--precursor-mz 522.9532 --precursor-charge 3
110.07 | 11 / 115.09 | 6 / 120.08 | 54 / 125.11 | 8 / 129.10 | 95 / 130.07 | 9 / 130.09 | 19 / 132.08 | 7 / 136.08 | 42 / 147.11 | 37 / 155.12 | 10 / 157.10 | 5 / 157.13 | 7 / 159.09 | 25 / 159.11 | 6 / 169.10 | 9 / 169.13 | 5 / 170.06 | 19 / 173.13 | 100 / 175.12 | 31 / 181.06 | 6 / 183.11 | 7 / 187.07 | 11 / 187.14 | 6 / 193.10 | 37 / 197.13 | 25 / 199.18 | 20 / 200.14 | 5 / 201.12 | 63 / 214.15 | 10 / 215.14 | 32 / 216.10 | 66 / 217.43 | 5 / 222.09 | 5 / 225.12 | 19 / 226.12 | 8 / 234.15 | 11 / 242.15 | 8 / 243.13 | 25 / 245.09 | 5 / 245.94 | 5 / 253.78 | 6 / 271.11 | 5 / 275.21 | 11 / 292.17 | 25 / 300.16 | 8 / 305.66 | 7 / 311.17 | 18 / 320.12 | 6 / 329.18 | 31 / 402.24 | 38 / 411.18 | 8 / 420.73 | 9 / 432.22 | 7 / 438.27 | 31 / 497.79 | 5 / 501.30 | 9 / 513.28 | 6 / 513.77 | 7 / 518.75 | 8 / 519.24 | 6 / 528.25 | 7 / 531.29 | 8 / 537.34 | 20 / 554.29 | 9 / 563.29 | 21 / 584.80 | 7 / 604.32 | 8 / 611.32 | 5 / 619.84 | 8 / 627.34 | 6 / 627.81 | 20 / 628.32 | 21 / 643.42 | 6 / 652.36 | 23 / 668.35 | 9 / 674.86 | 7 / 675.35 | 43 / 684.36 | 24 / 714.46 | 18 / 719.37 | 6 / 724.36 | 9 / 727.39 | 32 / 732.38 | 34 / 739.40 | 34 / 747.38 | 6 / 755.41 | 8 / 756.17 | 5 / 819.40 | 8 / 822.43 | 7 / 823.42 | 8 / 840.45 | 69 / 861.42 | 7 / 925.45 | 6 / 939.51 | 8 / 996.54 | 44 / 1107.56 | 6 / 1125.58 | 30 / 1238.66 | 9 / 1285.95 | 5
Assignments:
* 147.11 = y1
* 275.21 = y2
* 438.27 = y3
* 537.34 = y4
* 652.36 = y5
* 739.40 = y6
* 840.45 = y7
* 420.73 = y7++
* 939.51 = y8
* 996.54 = y9
* 1125.58 = y10
* 563.29 = y10++
* 1238.66 = y11
* 619.84 = y11++
* 201.12 = b2
* 329.18 = b3
* 628.32 = b6
* 129.10 = y1-H2O
* 130.09 = y1-NH3
* 822.43 = y7-H2O
* 823.42 = y7-NH3
* 1107.56 = y10-H2O
* 611.32 = y11-NH3++
* 674.86 = y12-H2O++
* 675.35 = y12-NH3++
* 183.11 = b2-H2O
* 311.17 = b3-H2O
* 554.29 = b5-NH3
* 173.13 = a2
* 157.10 = int. GV
* 187.07 = int. EG
* 214.15 = int. QL-CO
* 215.14 = int. LE-CO
* 216.10 = int. SQ
* 225.12 = int. LE-H2O
* 242.15 = int. QL
* 243.13 = int. LE
* 292.17 = int. YK
* 300.16 = int. LEG
* 136.08 = Y immonium
Suggested sequence: LSQLEGVTSDVYKK [secure]
Mods: none; Formula: C69H115N17O24; Monoisotopic mass: 1565.8301 Da; Matched intensity: 60%; Cleavages seen: 12 of 13; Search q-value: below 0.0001; Source protein: Vacuolar protein sorting-associated protein 35 (NEMVEDRAFT_v1g161846, A7RRD4); Organism: Nematostella vectensis; Neutral mass: 1565.838 Da; Residues the ladder does not order: L1-S2

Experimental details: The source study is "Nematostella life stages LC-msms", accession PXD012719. The origin of the sample is Nematostella vectensis. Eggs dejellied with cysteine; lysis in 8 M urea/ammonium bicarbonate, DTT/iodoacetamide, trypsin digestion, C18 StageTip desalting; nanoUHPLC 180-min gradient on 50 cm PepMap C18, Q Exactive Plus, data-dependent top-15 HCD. For digestion, trypsin was used. The peptide ions were fragmented by HCD.